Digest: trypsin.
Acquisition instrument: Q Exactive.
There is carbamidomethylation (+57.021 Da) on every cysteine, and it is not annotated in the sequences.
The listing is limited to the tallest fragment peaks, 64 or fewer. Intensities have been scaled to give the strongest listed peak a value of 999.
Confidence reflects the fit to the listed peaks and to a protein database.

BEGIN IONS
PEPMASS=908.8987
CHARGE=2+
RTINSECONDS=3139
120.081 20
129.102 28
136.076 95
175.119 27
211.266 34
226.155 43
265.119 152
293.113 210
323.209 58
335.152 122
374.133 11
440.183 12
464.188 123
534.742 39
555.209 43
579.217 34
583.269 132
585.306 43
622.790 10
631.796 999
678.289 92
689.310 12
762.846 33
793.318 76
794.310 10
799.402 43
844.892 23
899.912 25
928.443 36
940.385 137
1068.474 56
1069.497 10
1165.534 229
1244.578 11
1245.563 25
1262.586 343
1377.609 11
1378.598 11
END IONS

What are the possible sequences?
YEFDPPKFDVDECR - firm

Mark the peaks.
631.796: y10++, 1262.586: y10+, 1165.534: y9+, 293.113: b2+, 265.119: a2+, 940.385: y7+, 583.269: y9++, 464.188: y3+, 335.152: y2+, 136.076: imm. Y, 678.289: y5+, 793.318: y6+, 323.209: internal PPK, 1068.474: y8+, 226.155: internal PK, 555.209: b4+, 585.306: internal PPKFD, 534.742: y8++, 579.217: y4+, 762.846: y12++, 175.119: y1+, 1245.563: y10-NH3+, 120.081: imm. F, 440.183: b3+, 689.310: y11++, 1244.578: y10-H2O+, 1377.609: y11+, 622.790: y10-H2O++

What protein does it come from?
DNA-directed RNA polymerase subunit beta (rpoB, Q57CP8), residues 79 to 92.

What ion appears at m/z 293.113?
m/z 293.113 corresponds to b2+, i.e. the first 2 residues (YE), charge 1+.